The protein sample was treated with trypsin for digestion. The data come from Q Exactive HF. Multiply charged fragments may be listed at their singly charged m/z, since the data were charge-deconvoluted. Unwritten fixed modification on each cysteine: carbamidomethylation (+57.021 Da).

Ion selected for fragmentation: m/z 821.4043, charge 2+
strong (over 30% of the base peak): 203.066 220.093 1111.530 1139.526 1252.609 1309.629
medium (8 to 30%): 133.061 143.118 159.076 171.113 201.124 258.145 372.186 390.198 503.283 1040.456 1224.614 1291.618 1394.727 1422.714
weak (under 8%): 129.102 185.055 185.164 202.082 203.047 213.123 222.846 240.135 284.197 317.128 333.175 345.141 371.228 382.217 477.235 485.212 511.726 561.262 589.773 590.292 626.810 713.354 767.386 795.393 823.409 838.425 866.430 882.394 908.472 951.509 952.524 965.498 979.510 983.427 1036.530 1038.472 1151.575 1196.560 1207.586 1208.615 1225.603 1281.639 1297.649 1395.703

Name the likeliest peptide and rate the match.
TGN[+0.9840]AGPRPACGVIGISN
ID confidence: near certain, 98%
Not ruled out: none found

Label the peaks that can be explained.
y1+ = 133.061 | int IG-CO = 143.118 | b2+ = 159.076 | int IG = 171.113 | int IS = 201.124 | y2-H2O+ = 202.082 | y2-NH3+ = 203.066 | y2+ = 220.093 | int GIS-H2O = 240.135 | int GIS = 258.145 | int IGI = 284.197 | int CGV = 317.128 | y3+ = 333.175 | b4+ = 345.141 | int IGIS = 371.228 | y4-H2O+ = 372.186 | int AGPR = 382.217 | y4+ = 390.198 | y5+ = 503.283 | b11-H2O++ = 511.726 | b12-H2O++ = 561.262 | b13++ = 626.810 | b9+ = 823.409 | b10+ = 983.427 | b11+ = 1040.456 | a12+ = 1111.530 | b12+ = 1139.526 | a13+ = 1224.614 | b13+ = 1252.609 | a14+ = 1281.639 | b14-H2O+ = 1291.618 | b14+ = 1309.629 | a15+ = 1394.727 | b15+ = 1422.714

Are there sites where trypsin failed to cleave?
Count: 0.

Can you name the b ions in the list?
b2, b4, b9, b10, b11, b12, b13, b14 and b15.

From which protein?
Superoxide dismutase [Cu-Zn] (BJF96_g5257, A0A2J8E0L2), residues 138 to 154.